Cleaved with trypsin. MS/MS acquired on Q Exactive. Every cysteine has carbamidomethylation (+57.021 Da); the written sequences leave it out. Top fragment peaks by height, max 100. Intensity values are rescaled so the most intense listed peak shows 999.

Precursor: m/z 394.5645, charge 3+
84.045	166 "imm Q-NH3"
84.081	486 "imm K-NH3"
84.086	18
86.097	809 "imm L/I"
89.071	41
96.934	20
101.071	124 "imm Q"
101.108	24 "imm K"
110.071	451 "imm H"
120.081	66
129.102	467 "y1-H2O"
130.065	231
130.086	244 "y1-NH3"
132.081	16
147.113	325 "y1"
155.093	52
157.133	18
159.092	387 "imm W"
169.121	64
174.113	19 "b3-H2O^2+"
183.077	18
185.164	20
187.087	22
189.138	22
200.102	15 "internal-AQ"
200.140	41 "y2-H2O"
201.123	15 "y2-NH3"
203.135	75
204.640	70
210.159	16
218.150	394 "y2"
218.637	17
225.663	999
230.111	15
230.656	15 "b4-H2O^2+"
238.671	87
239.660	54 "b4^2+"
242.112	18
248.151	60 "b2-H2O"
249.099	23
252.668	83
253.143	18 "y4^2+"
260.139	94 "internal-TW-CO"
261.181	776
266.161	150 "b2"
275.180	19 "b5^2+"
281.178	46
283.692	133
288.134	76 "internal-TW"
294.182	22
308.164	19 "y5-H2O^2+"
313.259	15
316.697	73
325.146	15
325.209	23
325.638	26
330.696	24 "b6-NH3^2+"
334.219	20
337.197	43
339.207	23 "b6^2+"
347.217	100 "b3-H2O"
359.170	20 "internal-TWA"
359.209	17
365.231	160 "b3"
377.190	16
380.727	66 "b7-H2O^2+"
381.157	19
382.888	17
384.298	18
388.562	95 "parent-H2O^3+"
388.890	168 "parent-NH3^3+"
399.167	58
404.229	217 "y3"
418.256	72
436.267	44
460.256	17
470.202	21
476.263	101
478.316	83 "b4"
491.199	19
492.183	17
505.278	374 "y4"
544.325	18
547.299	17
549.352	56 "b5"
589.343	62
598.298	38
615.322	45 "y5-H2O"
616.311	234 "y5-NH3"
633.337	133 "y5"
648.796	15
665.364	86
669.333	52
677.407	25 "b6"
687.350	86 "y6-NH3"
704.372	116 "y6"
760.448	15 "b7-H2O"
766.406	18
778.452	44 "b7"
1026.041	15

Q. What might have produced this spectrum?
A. HKVIAQTWAK
Assignment confidence: 0.99

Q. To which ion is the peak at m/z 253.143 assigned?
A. Peak m/z 253.143 -> y4^2+: the last 4 residues (TWAK), charge 2+.